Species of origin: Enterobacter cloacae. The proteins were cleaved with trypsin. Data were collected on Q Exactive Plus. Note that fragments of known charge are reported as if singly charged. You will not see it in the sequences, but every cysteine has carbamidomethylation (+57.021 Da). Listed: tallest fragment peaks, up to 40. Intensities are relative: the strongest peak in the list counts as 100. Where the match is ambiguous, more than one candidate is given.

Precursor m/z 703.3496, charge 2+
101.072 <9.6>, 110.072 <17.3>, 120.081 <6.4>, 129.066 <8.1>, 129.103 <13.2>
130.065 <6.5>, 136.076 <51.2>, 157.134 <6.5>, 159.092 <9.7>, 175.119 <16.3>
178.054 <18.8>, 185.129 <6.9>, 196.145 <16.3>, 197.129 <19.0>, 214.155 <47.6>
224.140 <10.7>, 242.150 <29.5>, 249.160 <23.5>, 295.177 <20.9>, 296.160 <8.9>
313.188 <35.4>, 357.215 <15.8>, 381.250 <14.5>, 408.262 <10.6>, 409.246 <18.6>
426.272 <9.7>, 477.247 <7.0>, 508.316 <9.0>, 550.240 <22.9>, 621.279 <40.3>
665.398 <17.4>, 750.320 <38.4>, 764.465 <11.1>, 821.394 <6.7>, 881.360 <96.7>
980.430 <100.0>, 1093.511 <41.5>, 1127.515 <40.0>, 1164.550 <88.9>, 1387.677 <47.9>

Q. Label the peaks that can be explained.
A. y1 +R = 175.119 | y5 = 550.240 | y6 +A = 621.279 | y7 +E = 750.320 | y8 +M = 881.360 | y9 +V = 980.430 | y10 +I = 1093.511 | y11 +A = 1164.550 | b2 +QI = 242.150 | b3 +A = 313.188 | b4 +I = 426.272 | b2-H2O = 224.140 | b3-H2O = 295.177 | b3-NH3 = 296.160 | b4-H2O = 408.262 | b4-NH3 = 409.246 | b5-NH3 = 508.316 | a1 = 101.072 | a2 = 214.155 | int(AG) = 129.066 | int(IA-CO) = 157.134 | int(IA) = 185.129

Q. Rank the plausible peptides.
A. QIAIVMEAGGCTR
Confidence: very high, 99%
Could also be: none

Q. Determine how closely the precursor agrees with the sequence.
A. The theoretical m/z is 703.3500, which gives an error of -0.5 ppm.